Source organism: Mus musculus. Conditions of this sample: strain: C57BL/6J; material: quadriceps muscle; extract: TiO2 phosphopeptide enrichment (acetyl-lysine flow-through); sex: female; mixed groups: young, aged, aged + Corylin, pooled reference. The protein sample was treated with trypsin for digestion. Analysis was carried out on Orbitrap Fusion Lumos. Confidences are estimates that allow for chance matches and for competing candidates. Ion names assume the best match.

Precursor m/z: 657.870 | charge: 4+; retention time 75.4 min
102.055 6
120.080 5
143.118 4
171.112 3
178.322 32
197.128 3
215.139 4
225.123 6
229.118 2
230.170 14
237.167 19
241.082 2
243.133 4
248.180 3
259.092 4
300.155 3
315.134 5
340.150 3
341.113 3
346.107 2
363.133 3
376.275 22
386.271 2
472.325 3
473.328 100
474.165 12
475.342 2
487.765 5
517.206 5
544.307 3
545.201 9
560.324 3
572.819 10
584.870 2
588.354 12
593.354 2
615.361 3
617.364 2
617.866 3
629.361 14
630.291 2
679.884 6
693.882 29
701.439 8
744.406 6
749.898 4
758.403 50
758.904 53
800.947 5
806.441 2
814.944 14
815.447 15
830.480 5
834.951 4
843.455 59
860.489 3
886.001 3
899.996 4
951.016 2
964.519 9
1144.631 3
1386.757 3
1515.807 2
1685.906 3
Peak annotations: 102.055 [immonium E], 120.080 [immonium F], 143.118 [int. LG-CO], 171.112 [int. LG], 215.139 [int. LE-CO], 225.123 [int. LE-H2O], 229.118 [int. LD], 230.170 [cleaved tag], 237.167 [y2^2], 241.082 [int. EE-H2O], 243.133 [int. LE], 259.092 [int. EE], 300.155 [int. GLE], 376.275 [y1], 386.271 [b1], 473.328 [y2], 487.765 [b6^2], 544.307 [b7^2], 572.819 [b8^2], 588.354 [y3], 629.361 [b9^2], 693.882 [b10^2], 701.439 [y4], 758.403 [b11^2], 758.904 [b11^2 M+1], 814.944 [b12^2], 815.447 [b12^2 M+1], 830.480 [y5], 843.455 [b13^2], 860.489 [b5], 899.996 [b14^2], 964.519 [b15^2], 1144.631 [b8], 1386.757 [b10], 1515.807 [b11], 1685.906 [b13]
Potential peptides:
* [TMT6plex]-RPFTQ[Deamidated]NLGLEELGIELDPK[TMT6plex] | 75%
* [TMT6plex]-RPFTQN[Deamidated]LGLEELGIELDPK[TMT6plex] | 15%
Protein match: Dihydrolipoyl dehydrogenase, mitochondrial (Dld, O08749); Location: 316-334; Taxon: Mus musculus; Neutral mass: 2627.451 Da